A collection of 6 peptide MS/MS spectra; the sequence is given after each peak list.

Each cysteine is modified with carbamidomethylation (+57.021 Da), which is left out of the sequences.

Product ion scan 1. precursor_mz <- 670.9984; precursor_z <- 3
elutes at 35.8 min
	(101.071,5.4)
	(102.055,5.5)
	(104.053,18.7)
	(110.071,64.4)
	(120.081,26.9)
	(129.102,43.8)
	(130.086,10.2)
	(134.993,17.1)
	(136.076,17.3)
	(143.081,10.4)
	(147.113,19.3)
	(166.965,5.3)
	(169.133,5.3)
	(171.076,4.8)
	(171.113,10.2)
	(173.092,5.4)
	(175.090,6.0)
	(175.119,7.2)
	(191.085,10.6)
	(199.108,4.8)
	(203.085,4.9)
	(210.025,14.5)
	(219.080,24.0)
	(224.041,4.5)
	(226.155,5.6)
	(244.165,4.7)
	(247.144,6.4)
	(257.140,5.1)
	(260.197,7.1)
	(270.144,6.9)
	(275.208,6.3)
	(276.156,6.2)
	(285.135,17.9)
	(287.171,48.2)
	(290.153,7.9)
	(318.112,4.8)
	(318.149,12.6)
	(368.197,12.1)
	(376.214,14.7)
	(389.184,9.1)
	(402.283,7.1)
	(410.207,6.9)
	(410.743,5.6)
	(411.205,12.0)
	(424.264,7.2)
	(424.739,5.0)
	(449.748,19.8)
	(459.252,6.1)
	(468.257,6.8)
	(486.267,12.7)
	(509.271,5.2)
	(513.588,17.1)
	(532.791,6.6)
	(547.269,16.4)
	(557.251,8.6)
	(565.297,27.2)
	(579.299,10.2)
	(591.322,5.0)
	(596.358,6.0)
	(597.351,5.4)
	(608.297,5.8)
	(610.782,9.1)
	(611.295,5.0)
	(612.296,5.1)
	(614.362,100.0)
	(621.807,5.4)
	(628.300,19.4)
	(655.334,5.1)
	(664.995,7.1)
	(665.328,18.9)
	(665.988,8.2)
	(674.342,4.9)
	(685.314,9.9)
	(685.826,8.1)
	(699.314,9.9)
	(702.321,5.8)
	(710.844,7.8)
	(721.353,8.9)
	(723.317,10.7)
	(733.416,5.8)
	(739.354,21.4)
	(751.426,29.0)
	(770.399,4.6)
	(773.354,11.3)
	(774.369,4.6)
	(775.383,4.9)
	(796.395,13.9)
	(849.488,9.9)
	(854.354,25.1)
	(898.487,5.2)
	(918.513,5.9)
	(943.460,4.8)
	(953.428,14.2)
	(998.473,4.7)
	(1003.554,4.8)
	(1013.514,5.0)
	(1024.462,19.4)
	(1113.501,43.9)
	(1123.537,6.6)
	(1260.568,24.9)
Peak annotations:
  101.071 Q immonium
  104.053 M immonium
  110.071 H immonium
  120.081 F immonium
  129.102 y1-H2O+
  130.086 y1-NH3+
  147.113 y1+
  175.090 a2+
  203.085 b2+
  318.112 b3+
  376.214 y6++
  402.283 y3+
  449.748 y7++
  468.257 int(PDRV)
  557.251 b10++
  565.297 y14+++
  596.358 y5-H2O+
  614.362 y5+
  655.334 y11++
  664.995 precursor-H2O+++
  665.328 precursor-NH3+++
  699.314 b12++
  702.321 b6+
  733.416 y6-H2O+
  751.426 y6+
  773.354 b7+
  898.487 y7+
  998.473 b9+
  1013.514 y8+
  1113.501 b10+
  1260.568 b11+
Candidate: MADIRDAPQDFHPDRVK
Estimated probability: 99%

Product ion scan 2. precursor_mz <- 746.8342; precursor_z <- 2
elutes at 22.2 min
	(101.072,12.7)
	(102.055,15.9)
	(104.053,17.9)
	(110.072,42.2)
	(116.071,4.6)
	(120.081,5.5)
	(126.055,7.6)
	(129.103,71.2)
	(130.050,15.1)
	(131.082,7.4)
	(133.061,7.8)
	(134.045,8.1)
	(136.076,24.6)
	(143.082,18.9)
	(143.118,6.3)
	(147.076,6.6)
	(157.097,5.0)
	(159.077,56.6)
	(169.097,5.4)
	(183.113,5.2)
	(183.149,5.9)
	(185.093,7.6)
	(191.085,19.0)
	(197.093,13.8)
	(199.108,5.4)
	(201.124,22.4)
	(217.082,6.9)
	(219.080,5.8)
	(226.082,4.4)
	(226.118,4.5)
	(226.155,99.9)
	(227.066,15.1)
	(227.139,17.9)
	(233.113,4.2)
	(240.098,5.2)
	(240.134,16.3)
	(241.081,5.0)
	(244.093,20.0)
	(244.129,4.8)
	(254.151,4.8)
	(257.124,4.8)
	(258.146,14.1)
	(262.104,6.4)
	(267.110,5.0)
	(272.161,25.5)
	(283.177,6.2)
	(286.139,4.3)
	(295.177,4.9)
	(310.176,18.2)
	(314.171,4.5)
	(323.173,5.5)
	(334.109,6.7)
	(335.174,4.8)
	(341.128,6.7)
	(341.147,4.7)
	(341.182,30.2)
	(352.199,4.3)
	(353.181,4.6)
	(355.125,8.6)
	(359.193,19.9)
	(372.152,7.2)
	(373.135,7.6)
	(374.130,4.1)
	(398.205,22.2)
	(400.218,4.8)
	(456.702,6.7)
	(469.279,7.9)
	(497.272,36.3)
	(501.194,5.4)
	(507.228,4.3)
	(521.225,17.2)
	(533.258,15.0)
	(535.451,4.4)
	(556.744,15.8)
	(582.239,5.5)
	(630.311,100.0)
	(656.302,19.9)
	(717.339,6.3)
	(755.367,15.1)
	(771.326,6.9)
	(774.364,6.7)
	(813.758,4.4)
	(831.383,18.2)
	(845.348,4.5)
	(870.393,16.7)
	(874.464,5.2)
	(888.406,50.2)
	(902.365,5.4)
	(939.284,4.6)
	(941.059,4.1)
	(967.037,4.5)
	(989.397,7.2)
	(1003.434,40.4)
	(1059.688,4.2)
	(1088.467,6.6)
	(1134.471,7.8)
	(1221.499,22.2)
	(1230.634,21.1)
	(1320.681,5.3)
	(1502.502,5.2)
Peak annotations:
  104.053 M immonium
  131.082 a2+
  134.045 y1+
  159.077 b2+
  233.113 y2+
  240.134 int(GLS-H2O)
  254.151 b3-H2O+
  258.146 int(GLS)
  272.161 b3+
  283.177 int(PKG)
  334.109 int(SMD)
  341.182 b4-H2O+
  359.193 b4+
  398.205 int(PKGD)
  400.218 int(KGDV)
  497.272 int(PKGDV)
  533.258 y5+
  630.311 y6+
  717.339 y7+
  774.364 y8+
  831.383 y9+
  845.348 b10-H2O+
  870.393 y10-H2O+
  888.406 y10+
  1003.434 y11+
  1134.471 y12+
  1221.499 y13+
Candidate: TGLSMDGGGSPKGDVD
Estimated probability: 99%

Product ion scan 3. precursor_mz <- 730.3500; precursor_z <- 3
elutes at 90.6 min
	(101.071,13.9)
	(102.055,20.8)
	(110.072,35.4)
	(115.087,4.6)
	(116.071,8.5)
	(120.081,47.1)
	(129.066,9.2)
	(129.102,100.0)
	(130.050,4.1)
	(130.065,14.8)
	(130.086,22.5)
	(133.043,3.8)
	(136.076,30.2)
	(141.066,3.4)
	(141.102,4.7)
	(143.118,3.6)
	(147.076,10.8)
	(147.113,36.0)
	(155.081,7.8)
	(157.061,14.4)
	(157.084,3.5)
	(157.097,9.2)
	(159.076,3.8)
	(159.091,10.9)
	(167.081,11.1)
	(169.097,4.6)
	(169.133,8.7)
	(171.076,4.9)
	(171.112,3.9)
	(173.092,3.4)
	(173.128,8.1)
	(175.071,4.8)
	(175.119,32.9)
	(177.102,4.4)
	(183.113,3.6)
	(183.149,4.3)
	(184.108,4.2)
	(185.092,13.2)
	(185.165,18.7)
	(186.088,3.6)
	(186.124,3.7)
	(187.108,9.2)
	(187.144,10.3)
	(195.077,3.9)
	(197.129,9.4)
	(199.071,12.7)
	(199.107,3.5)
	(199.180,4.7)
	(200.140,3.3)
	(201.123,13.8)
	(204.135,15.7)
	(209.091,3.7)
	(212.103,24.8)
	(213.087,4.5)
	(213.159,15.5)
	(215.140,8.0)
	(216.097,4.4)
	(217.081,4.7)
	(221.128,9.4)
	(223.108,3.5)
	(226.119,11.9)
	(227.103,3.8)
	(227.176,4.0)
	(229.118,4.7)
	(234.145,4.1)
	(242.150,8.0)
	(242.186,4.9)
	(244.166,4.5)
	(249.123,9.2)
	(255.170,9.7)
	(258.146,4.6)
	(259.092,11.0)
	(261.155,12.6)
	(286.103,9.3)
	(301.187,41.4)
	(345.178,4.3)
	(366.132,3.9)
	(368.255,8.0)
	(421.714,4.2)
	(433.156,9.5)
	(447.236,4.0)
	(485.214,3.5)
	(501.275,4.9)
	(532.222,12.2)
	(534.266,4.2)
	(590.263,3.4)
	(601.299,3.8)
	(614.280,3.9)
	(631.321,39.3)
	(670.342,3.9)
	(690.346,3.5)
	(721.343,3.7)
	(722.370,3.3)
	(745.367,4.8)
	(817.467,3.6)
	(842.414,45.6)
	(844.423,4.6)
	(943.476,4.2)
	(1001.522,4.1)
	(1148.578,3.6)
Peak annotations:
  102.055 E immonium
  129.102 y1-H2O+
  130.086 y1-NH3+
  133.043 C(cam) immonium
  147.076 a2+
  147.113 y1+
  157.061 b2-H2O+
  159.091 W immonium
  175.071 b2+
  261.155 y2+
  286.103 b3-H2O+
  421.714 y7++
  433.156 b4+
  447.236 y3+
  485.214 int(NPSW)
  532.222 b5+
  534.266 y4+
  631.321 y5+
  745.367 y6+
  842.414 y7+
  943.476 y16++
  1001.522 b9+
Candidate: SSEEVILKDCSVPNPSWNK
Estimated probability: 90%

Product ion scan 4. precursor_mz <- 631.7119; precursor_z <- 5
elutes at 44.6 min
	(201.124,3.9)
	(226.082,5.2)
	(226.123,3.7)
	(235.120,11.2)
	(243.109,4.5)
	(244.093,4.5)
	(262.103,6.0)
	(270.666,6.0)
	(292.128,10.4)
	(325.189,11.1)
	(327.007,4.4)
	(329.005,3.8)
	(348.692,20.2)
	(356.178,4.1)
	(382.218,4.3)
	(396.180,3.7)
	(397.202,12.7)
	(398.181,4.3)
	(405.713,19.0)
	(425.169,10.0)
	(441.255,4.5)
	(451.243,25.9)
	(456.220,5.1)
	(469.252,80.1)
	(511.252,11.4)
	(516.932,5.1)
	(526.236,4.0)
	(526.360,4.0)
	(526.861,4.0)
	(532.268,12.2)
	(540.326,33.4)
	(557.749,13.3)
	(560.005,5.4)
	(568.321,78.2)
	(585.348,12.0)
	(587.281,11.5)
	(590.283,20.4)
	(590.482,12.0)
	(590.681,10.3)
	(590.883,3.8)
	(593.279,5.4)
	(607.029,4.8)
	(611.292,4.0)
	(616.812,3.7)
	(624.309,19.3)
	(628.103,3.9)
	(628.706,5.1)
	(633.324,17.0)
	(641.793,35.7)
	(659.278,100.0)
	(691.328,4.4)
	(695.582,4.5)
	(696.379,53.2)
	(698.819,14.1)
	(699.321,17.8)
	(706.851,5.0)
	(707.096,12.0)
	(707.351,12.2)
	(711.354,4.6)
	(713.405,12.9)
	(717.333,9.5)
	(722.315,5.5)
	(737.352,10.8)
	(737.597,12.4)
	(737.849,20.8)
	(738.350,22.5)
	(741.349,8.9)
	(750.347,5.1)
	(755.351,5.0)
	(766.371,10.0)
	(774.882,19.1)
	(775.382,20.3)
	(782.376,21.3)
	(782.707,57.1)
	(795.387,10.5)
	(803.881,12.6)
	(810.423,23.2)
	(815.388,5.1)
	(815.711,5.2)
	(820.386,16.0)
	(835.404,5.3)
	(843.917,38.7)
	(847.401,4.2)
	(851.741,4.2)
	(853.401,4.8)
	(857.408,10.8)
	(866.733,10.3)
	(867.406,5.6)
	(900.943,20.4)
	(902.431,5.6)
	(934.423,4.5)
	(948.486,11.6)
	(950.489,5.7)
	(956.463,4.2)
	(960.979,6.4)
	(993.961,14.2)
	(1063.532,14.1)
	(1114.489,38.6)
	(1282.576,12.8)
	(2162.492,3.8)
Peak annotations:
  226.123 b5-H2O++
  235.120 int(PH)
  243.109 int(QN)
  244.093 y2-H2O+
  262.103 y2+
  292.128 int(YQ)
  325.189 int(PLN)
  348.692 b7++
  382.218 b4+
  397.202 b8-NH3++
  398.181 int(PHY)
  405.713 b8++
  425.169 y3+
  441.255 a5+
  451.243 b5-H2O+
  456.220 int(PSRD)
  469.252 b5+
  516.932 b14+++
  526.236 int(PHYQ)
  540.326 a6+
  557.749 y9++
  568.321 b6+
  611.292 int(PVYHN)
  624.309 int(PAPSRD)
  628.103 precursor-H2O^5
  641.793 y11++
  659.278 y5+
  696.379 b7+
  698.819 y12++
  699.321 y12++ isotope
  755.351 y13++
  766.371 b14-NH3++
  774.882 b14++
  775.382 b14++ isotope
  782.376 y20+++
  782.707 y20+++ isotope
  803.881 y14++
  810.423 b8+
  820.386 y21+++
  1114.489 y9+
  1282.576 y11+
Candidate: RPAGSVQNPVYHNQPLNPAPSRDPHYQD
Estimated probability: 99%

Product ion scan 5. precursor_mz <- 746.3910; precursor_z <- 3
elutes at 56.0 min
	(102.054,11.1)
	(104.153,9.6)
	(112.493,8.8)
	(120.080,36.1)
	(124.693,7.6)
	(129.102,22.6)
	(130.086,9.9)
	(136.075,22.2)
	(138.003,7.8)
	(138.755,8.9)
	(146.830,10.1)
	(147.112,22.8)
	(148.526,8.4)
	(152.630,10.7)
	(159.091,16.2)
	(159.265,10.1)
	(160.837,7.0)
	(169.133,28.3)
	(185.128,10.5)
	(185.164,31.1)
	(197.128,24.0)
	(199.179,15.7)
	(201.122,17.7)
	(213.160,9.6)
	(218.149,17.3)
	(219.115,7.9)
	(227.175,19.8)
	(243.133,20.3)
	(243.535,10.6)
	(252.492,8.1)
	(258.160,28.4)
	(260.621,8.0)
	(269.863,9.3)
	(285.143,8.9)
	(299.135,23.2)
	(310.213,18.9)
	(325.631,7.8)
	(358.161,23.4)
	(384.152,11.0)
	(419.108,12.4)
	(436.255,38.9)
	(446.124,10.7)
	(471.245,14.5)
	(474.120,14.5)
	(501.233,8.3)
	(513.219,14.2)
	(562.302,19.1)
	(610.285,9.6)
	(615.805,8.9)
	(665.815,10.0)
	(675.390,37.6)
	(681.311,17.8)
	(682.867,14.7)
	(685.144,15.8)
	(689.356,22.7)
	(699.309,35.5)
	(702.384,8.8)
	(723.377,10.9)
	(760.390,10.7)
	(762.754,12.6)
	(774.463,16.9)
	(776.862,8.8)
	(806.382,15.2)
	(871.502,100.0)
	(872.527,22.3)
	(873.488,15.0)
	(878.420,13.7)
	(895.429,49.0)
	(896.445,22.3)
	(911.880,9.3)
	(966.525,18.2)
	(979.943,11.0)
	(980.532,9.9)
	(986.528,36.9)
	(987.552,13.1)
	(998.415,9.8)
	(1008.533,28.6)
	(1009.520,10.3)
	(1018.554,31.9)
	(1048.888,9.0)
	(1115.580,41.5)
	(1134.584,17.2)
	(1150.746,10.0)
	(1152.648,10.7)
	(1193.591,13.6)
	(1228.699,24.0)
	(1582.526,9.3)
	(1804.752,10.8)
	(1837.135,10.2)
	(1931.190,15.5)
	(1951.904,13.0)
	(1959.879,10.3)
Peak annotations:
  102.054 E immonium
  129.102 y1-H2O+
  130.086 y1-NH3+
  147.112 y1+
  159.091 W immonium
  201.122 y2-NH3+
  218.149 y2+
  258.160 a2+
  299.135 int(PNS)
  310.213 int(PVL)
  358.161 int(LED)
  436.255 y8++
  471.245 int(LLED)
  562.302 y5+
  675.390 y6+
  681.311 b6-H2O+
  699.309 b6+
  774.463 y7+
  871.502 y8+
  878.420 b8-NH3+
  895.429 b8+
  986.528 y9+
  1008.533 b9+
  1115.580 y10+
Candidate: WVDPNSPVLLEDPVLCALAK with an M+1 precursor
Estimated probability: 90%

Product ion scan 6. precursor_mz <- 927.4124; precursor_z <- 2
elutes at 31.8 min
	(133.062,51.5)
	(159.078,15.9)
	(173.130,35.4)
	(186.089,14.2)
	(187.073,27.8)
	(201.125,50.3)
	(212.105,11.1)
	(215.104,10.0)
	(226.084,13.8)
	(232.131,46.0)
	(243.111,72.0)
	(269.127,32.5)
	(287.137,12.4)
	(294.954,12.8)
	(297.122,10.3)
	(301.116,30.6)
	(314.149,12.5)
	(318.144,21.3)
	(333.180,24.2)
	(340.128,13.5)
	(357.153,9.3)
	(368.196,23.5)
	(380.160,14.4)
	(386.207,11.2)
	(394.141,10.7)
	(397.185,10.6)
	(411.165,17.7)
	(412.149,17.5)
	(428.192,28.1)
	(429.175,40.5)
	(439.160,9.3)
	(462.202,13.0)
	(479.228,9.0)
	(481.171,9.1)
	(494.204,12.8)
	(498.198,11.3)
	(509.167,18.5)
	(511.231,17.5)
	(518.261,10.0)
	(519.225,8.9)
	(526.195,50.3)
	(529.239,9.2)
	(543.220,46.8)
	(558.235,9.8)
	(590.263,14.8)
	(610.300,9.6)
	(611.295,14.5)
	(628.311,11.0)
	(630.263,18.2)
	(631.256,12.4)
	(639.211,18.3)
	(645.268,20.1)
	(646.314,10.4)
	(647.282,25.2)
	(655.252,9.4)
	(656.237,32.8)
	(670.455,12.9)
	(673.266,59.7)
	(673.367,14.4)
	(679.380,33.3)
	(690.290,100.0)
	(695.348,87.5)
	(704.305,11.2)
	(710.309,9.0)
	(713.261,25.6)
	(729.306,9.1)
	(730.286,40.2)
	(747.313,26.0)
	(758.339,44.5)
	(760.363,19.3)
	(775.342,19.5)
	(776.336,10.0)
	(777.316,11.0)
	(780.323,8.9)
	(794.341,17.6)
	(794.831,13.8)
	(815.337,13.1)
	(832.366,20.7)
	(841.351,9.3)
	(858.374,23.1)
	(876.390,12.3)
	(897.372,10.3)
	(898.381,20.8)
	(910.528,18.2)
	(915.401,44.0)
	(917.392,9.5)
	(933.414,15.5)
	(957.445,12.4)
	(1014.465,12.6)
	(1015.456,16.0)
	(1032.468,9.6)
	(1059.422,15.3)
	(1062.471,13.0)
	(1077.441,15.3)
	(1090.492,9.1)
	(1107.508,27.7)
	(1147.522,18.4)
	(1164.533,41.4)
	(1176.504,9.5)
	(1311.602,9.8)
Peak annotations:
  133.062 y1+
  159.078 a2+
  187.073 b2+
  215.104 y2-NH3+
  232.131 y2+
  269.127 int(GQT-H2O)
  287.137 int(GQT)
  301.116 b3+
  314.149 int(ANQ)
  333.180 y3+
  357.153 int(NQN)
  386.207 int(GQTV)
  411.165 b4-H2O+
  412.149 b4-NH3+
  428.192 int(ANQN)
  429.175 b4+
  462.202 int(PSYN)
  518.261 y5+
  526.195 b5-NH3+
  543.220 b5+
  590.263 int(PSYNQ)
  628.311 y6-H2O+
  646.314 y6+
  647.282 int(PSYNQG)
  673.266 b6-NH3+
  690.290 b6+
  729.306 b7-H2O+
  730.286 b7-NH3+
  747.313 b7+
  760.363 y7+
  1077.441 b10-NH3+
  1090.492 y10-NH3+
  1107.508 y10+
  1147.522 y11-NH3+
  1164.533 y11+
  1311.602 y12+
Candidate: DANQNFGPSYNQGQTVN
Estimated probability: 99%

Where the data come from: The material is from Homo sapiens. Fragmentation: HCD.